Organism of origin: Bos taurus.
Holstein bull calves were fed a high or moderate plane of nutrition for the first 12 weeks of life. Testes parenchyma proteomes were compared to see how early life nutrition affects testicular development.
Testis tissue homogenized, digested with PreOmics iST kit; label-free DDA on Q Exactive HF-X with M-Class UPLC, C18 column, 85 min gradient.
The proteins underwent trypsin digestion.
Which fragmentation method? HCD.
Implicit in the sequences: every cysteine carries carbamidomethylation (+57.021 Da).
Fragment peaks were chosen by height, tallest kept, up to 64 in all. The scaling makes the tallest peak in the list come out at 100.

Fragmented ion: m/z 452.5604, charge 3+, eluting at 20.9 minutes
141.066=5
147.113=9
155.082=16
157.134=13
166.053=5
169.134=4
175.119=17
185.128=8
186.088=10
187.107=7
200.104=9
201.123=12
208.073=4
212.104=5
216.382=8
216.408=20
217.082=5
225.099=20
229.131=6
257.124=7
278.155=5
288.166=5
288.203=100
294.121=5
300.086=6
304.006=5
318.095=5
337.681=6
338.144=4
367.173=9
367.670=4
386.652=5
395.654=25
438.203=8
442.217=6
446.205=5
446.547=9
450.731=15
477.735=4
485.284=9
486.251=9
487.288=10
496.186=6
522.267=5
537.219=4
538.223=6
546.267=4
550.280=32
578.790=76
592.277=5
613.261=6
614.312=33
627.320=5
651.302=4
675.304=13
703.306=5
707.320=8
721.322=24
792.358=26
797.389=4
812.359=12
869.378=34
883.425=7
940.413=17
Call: GAAGGAAPEDRDLR
Assignment confidence: 0.99
Formula: C54H90N20O21 | Calculated mass: 1354.6589 Da | Bond coverage: 8 of 13 | Protein match: FAS-associated death domain protein (FADD, Q645M6) | Taxon: Bos taurus | Neutral mass: 1354.659 Da
Peak identities: y2 288.203 | y11++ 578.790 | y12++ 614.312 | y10++ 550.280 | y1 175.119 | y7++ 450.731 | AGG internal 186.088 | y8++ 486.251 | b3 200.104 | b6-H2O 367.173 | b4 257.124 | y7-NH3 883.425 | y7-NH3++ 442.217 | a4 229.131 | PEDRD internal 613.261 | y5++ 337.681 | y8-NH3++ 477.735